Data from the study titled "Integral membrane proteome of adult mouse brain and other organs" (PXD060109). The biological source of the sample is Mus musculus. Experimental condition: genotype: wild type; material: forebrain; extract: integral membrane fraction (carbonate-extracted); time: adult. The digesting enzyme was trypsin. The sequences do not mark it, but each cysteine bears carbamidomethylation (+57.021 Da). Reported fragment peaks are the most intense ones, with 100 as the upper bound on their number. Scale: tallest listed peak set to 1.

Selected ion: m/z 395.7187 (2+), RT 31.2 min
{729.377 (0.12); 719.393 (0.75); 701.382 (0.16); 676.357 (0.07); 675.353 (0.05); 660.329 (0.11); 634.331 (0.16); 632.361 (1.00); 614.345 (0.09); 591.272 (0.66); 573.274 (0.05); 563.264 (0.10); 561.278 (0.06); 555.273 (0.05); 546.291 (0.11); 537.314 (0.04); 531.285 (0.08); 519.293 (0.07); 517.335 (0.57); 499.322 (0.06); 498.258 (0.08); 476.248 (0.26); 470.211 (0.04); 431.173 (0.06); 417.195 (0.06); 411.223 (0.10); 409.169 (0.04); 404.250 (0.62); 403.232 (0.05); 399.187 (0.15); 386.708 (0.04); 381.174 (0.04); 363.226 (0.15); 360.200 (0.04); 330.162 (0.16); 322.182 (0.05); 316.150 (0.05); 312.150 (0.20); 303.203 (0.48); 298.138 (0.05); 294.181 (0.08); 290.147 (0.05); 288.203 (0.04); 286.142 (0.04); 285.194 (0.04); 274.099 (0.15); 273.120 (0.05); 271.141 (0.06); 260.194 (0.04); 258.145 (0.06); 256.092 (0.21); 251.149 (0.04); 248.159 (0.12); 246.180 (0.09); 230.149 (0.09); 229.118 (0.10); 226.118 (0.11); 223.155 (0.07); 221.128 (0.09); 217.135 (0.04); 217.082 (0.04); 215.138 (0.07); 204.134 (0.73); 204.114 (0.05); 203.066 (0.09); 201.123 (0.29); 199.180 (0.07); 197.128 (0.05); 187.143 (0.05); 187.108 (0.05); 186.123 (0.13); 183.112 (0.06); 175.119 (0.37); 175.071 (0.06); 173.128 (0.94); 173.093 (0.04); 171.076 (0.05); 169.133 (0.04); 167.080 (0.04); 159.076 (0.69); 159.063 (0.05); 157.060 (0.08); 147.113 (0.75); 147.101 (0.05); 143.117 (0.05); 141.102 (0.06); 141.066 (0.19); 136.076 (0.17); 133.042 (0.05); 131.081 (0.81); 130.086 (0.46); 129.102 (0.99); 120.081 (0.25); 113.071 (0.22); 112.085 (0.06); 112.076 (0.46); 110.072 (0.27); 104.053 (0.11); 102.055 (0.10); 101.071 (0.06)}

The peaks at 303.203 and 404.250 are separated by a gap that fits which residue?
The gap amounts to 101.047; the matching residue is threonine (T) at residue mass 101.048.

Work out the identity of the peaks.
147.113 (y1 +K), 204.134 (y2 +G), 303.203 (y3 +V), 404.250 (y4 +T), 517.335 (y5 +L), 632.361 (y6 +D), 719.393 (y7 +S), 360.200 (y7++), 159.076 (b2 +AS), 129.102 (y1-H2O), 130.086 (y1-NH3), 186.123 (y2-H2O), 187.108 (y2-NH3), 285.194 (y3-H2O), 499.322 (y5-H2O), 614.345 (y6-H2O), 701.382 (y7-H2O), 141.066 (b2-H2O), 256.092 (b3-H2O), 131.081 (a2), 173.128 (internal TV-CO), 175.071 (internal SD-CO), 183.112 (internal TV-H2O), 187.143 (internal LT-CO), 197.128 (internal LT-H2O), 201.123 (internal TV), 203.066 (internal SD), 215.138 (internal LT), 229.118 (internal DL), 258.145 (internal TVG), 298.138 (internal SDL-H2O), 316.150 (internal SDL), 417.195 (internal SDLT)

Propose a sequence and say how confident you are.
ASDLTVGK (99%)